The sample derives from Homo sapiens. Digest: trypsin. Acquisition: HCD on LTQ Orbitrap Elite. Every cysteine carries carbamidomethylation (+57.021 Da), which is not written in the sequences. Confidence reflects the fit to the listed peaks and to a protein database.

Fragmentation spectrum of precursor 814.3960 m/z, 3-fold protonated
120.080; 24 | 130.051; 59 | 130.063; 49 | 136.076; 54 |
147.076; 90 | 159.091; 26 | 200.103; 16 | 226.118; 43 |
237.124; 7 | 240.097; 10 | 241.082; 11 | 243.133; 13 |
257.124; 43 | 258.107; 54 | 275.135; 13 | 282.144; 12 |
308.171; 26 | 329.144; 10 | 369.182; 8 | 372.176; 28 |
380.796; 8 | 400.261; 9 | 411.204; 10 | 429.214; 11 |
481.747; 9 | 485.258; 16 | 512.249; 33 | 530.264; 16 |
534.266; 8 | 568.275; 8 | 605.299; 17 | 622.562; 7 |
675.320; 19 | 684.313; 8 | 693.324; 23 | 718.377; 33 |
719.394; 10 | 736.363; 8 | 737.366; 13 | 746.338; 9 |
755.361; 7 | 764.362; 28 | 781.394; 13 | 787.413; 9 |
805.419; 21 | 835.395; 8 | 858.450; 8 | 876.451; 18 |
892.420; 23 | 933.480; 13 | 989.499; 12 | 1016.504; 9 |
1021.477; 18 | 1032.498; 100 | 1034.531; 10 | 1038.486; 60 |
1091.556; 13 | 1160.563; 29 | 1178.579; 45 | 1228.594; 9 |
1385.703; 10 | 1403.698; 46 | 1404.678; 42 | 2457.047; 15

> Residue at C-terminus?
Glutamine, symbol Q.

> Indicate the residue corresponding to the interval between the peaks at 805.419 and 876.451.
The spacing comes out at 71.032. That corresponds to alanine (A), residue mass 71.037.

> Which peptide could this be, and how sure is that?
LGHPEALSAGTGSPQPPSFTYAQQ (99%)

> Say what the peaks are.
120.080 (imm(F)); 130.051 (y1-NH3); 136.076 (imm(Y)); 147.076 (y1); 200.103 (int AQ); 226.118 (int PQ); 257.124 (y2-H2O); 258.107 (y2-NH3); 275.135 (y2); 282.144 (int PPS); 308.171 (b3); 329.144 (y3-NH3); 429.214 (int PPSF); 534.266 (b5); 605.299 (b6); 693.324 (int PPSFTY); 718.377 (b7); 787.413 (b8-H2O); 805.419 (b8); 858.450 (b9-H2O); 876.451 (b9); 933.480 (b10); 1016.504 (b11-H2O); 1021.477 (y9-NH3); 1034.531 (b11); 1038.486 (y9); 1091.556 (b12); 1160.563 (b13-H2O); 1178.579 (b13); 1403.698 (b15)